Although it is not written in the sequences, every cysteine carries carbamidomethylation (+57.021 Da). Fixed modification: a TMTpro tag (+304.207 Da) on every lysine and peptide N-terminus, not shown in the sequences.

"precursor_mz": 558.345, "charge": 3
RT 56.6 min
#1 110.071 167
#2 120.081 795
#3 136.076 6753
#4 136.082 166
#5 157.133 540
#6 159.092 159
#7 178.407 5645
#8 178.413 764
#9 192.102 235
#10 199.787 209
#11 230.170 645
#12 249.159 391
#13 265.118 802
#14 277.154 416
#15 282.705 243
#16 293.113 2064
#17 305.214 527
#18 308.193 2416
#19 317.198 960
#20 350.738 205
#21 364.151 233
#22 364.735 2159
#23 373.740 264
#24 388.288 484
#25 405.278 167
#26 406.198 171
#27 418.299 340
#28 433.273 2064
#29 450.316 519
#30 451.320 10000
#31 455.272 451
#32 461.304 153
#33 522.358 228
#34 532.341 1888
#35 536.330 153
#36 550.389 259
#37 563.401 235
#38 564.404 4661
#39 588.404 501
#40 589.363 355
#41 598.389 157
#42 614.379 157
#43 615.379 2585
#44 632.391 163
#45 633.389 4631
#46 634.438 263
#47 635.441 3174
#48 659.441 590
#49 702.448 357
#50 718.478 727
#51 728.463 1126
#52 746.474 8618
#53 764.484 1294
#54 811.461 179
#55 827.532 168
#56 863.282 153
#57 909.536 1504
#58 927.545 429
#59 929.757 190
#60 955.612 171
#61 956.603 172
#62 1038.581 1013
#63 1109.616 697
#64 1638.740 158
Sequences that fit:
1. QVTLYEALK, probability 99%
Molecular formula: C65[13C]14H131N13[15N]4O21
Calculated monoisotopic mass: 1672.0057 Da
Explained intensity: 73%
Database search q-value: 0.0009
Protein's organism: Homo sapiens
Neutral mass: 1672.013 Da
Ions assigned: 451.32 (y1); 564.40 (y2); 282.71 (y2++); 635.44 (y3); 764.48 (y4); 927.55 (y5); 433.27 (b1); 532.34 (b2); 633.39 (b3); 746.47 (b4); 909.54 (b5); 1038.58 (b6); 1109.62 (b7); 373.74 (y4-H2O++); 455.27 (y5-H2O++); 615.38 (b3-H2O); 728.46 (b4-H2O); 405.28 (a1); 718.48 (a4); 249.16 (internal LY-CO); 265.12 (internal YE-CO); 277.15 (internal LY); 293.11 (internal YE); 364.15 (internal YEA); 406.20 (internal LYE); 136.08 (Imm-Y); 305.21 (tag ion)

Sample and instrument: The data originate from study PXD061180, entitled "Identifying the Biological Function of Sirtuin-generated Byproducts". Origin (species): Homo sapiens. Sample conditions: strain: HCT116; material: cell lysate; extract: soluble fraction after 48-58 °C heat gradient; multiplexed treatments: water control, O-acetyl-ADP-ribose, ADP-ribose, nicotinamide, NAD, AMP (1 mM each). Protein cleavage by trypsin. Instrument: Orbitrap Fusion Lumos (fragmentation by HCD).